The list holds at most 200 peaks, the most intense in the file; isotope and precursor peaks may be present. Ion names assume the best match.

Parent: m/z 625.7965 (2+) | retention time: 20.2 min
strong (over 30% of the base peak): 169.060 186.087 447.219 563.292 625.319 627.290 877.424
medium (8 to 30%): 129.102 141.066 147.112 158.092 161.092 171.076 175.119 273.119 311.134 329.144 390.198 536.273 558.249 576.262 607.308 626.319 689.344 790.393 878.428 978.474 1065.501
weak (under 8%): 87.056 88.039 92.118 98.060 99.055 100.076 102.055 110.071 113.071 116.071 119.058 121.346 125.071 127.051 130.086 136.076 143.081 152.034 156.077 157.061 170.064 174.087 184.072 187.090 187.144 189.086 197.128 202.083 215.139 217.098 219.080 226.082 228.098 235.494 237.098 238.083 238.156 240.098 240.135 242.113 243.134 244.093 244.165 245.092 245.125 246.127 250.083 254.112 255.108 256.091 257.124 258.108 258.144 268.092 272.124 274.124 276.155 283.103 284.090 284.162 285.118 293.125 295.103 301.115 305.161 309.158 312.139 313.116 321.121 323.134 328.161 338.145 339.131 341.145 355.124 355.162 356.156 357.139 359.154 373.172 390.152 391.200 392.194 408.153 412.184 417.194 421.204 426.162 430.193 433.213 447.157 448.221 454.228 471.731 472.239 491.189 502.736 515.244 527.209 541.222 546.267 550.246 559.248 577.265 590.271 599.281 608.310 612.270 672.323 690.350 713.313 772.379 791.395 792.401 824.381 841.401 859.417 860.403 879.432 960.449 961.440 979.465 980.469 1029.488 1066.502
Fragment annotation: imm. N 87.06, imm. E 102.06, y1-H2O 129.10, y1-NH3 130.09, y1 147.11, a2 158.09, int(ST-CO) 161.09, b2-NH3 169.06, b2-NH3 iso1 170.06, int(ST-H2O) 171.08, int(NS-CO) 174.09, int(NS-H2O) 184.07, b2 186.09, b2 iso1 187.09, int(TL-CO) 187.14, int(ST) 189.09, int(TL-H2O) 197.13, int(NS) 202.08, int(TL) 215.14, int(NE-H2O) 226.08, int(LE) 243.13, int(NE) 244.09, a3 245.13, a3 iso1 246.13, b3-H2O 255.11, b3-NH3 256.09, y2-H2O 258.14, b3 273.12, b3 iso1 274.12, y2 276.16, int(EGN-H2O) 283.10, int(EGN) 301.12, b4-H2O 356.16, b4-NH3 357.14, y3-NH3 373.17, y3 390.20, y3 iso1 391.20, y4-NH3 430.19, y4 447.22, y4 iso1 448.22, y5-H2O 558.25, y5-H2O iso1 559.25, y5 576.26, y5 iso1 577.27, y11++ 590.27, y6-NH3 672.32, y6 689.34, y6 iso1 690.35, y7-H2O 772.38, y7 790.39, y7 iso1 791.40, y7 iso2 792.40, y8-H2O 859.42, y8-NH3 860.40, y8 877.42, y8 iso1 878.43, y8 iso2 879.43, y9-NH3 961.44, y9 978.47, y10 1065.50, y10 iso1 1066.50
Shortlist:
* ANSTSTLEGNEK, 99%
Monoisotopic mass: 1249.5786 Da
Precursor error: -0.1 ppm
Share of listed intensity explained: 52%
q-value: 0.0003
Protein match: DUB-associated factor 1 (DUF1, Q99247)
Protein's organism: Saccharomyces cerevisiae
Observed mass: 1249.578 Da
Stretches of unproven order: none

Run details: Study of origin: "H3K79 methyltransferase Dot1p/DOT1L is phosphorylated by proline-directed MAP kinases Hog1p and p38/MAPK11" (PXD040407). Biological source: Saccharomyces cerevisiae. Sample details: material: purified Dot1p protein (gel band). The protease here was trypsin. Run on Q Exactive HF.